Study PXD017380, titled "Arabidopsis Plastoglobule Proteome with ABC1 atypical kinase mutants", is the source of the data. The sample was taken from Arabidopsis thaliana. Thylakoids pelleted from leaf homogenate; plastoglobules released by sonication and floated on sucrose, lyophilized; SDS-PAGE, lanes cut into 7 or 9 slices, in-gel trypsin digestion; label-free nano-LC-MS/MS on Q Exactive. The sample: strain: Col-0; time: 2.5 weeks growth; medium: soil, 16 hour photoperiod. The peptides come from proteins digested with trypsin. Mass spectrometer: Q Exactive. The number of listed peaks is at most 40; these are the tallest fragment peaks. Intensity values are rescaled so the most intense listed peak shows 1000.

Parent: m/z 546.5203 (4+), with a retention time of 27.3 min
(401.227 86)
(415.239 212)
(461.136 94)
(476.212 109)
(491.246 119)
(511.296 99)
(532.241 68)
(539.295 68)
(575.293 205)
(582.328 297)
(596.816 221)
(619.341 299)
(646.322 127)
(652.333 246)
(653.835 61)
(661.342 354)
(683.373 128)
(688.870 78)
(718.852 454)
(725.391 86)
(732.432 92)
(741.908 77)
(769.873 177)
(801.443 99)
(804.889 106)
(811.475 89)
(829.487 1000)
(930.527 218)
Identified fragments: 415.239 = y7²⁺, 476.212 = b4, 491.246 = y4, 539.295 = y9²⁺, 575.293 = b5, 582.328 = b6-CH4SO, 596.816 = y10²⁺, 619.341 = y5, 646.322 = b6, 652.333 = y11-H2O²⁺, 661.342 = y11²⁺, 683.373 = b7-CH4SO, 718.852 = y12²⁺, 732.432 = y6, 804.889 = y14²⁺, 811.475 = y7-H2O, 829.487 = y7, 930.527 = y8
Match: AKM(ox)EVATDEDFTPIKQDTK (prob. 0.99)
Precursor mass error: +2.6 ppm
Matched intensity: 82%
Cleavages seen: 12 of 18
Residues whose order the peaks leave open: A1-E4, Q16-K19